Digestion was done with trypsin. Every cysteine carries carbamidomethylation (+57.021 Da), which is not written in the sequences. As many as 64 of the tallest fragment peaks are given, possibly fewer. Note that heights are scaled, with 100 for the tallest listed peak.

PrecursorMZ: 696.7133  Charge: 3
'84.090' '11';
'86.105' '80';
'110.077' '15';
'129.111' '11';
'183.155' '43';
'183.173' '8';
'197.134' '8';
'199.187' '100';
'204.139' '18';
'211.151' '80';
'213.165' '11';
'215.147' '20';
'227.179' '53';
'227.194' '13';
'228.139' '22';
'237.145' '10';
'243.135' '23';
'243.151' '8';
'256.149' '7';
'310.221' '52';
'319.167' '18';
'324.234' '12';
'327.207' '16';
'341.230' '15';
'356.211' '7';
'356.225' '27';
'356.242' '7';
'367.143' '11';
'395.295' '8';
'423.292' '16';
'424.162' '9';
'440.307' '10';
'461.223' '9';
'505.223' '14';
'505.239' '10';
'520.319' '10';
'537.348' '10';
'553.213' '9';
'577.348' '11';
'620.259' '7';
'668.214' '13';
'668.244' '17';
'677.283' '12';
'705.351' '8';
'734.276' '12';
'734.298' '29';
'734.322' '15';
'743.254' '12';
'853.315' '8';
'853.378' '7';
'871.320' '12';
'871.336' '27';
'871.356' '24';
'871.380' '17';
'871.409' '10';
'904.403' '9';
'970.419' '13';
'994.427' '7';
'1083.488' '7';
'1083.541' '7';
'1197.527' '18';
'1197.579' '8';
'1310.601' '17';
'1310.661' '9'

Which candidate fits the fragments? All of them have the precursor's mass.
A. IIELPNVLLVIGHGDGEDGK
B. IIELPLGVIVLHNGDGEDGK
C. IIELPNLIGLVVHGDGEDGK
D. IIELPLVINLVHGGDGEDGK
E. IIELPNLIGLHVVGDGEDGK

D, sequence IIELPLVINLVHGGDGEDGK.

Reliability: near certain
Peak annotations: 199.19 a2 | 227.18 b2 | 734.30 y8 | 356.23 b3 | 871.36 y9 | 204.14 y2 | 319.17 y3 | 1197.53 y12 | 327.21 int(VIN) | 505.22 y5 | 970.42 y10 | 677.28 y7 | 324.23 int(LPL) | 367.14 int(HGGD) | 537.35 int(PLVIN) | 1310.66 y13 | 705.35 y14++ | 853.32 y9-H2O | 620.26 y6 | 1083.49 y11